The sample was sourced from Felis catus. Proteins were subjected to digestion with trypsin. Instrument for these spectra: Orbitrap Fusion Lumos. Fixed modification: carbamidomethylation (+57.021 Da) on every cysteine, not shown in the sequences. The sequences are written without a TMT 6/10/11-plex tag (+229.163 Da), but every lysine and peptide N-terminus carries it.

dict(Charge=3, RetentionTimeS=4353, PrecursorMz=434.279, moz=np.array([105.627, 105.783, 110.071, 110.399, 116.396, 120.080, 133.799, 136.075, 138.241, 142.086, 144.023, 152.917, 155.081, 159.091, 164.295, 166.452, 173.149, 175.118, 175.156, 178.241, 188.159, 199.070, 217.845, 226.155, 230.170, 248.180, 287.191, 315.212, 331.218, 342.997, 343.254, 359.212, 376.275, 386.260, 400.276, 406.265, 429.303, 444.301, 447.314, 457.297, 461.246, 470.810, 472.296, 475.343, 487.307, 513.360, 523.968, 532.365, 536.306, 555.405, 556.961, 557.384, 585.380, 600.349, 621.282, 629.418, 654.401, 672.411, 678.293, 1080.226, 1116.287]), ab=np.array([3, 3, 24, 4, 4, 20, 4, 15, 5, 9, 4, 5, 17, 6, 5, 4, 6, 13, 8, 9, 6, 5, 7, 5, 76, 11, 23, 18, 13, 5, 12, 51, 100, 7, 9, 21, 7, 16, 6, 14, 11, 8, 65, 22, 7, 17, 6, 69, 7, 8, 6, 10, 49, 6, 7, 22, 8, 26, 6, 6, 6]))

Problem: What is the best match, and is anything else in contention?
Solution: ELLSPGVK
Estimated confidence: 99%
Other candidates: n/a

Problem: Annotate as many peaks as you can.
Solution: 376.275: y1; 475.343: y2; 532.365: y3; 629.418: y4; 315.212: y4^2; 359.212: b1; 472.296: b2; 585.380: b3; 672.411: b4; 406.265: y6-H2O^2; 654.401: b4-H2O; 331.218: a1; 444.301: a2; 557.384: a3; 155.081: internal PG; 230.170: cleaved tag

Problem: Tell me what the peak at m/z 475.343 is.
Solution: The peak at m/z 475.343 is y2: the last 2 residues (VK), charge 1+.

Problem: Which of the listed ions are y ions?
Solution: y1, y2, y3 and y4.